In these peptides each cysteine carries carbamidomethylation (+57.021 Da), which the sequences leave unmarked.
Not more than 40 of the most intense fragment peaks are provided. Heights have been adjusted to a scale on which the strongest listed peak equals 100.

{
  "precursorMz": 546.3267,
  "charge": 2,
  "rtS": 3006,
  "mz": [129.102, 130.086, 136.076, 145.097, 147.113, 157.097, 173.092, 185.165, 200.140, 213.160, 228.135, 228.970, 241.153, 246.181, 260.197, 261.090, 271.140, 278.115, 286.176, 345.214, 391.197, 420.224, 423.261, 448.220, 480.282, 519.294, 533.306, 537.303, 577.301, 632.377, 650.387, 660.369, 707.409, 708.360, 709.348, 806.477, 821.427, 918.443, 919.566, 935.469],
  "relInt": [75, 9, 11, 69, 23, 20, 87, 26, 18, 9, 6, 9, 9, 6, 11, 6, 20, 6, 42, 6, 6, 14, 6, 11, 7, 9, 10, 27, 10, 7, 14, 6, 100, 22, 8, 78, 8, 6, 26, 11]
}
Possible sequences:
  TAIVGLGGYIK (99%)
Modified residues: none
Formula: C51H86N12O14
Calculated monoisotopic mass: 1090.6386 Da
Precursor mass error: +0.2 ppm
Bond coverage: 9 of 10
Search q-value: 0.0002
Neutral mass: 1090.639 Da
Ion assignments: 129.102 (y1-18), 130.086 (y1-17), 136.076 (Imm-Y), 145.097 (a2), 147.113 (y1), 157.097 (int. VG), 173.092 (b2), 185.165 (int. IV-28), 213.160 (int. IV), 228.135 (int. GLG), 260.197 (y2), 278.115 (int. GGY), 286.176 (b3), 391.197 (int. LGGY), 423.261 (y3), 480.282 (y4), 537.303 (y5), 650.387 (y6), 707.409 (y7), 806.477 (y8), 919.566 (y9)

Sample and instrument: Recorded for this sample: organism: Metallosphaera javensis; material: whole cells; treatment: none (host monoculture). Digest: trypsin. MS instrument: Orbitrap Exploris 480 | fragmentation: HCD.